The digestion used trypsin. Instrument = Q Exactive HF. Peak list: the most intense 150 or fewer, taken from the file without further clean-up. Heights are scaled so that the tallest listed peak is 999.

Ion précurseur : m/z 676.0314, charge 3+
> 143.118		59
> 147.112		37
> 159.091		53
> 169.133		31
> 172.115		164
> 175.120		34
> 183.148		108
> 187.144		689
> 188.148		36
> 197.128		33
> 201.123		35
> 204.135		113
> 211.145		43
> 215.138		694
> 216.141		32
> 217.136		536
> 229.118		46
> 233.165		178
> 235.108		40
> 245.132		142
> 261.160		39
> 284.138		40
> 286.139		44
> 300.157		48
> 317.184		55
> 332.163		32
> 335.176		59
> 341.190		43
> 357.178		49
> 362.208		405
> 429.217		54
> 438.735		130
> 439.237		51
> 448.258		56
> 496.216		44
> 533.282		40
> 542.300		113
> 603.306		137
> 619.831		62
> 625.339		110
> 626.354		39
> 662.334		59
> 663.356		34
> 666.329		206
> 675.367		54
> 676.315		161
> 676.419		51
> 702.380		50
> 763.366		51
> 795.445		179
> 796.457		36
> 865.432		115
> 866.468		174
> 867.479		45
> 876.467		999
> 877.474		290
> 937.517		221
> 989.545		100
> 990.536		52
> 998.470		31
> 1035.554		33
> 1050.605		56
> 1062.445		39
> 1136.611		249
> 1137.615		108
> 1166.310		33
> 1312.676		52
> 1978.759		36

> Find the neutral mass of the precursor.
Subtract 1.00728 from the m/z and multiply the result by 3: 2025.072 Da.

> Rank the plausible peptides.
1. MIADLGIDFLAAGIGNIHGK (confidence 99%)

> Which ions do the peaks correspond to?
147.112: y1
204.135: y2
217.136: a2
245.132: b2
286.139: int. DLG
300.157: int. IAD
341.190: y3
357.178: int. ADLG
625.339: y6
795.445: y8
866.468: y9
867.479: y9 isotope
937.517: y10
1050.605: y11
1312.676: y13

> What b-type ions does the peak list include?
b2.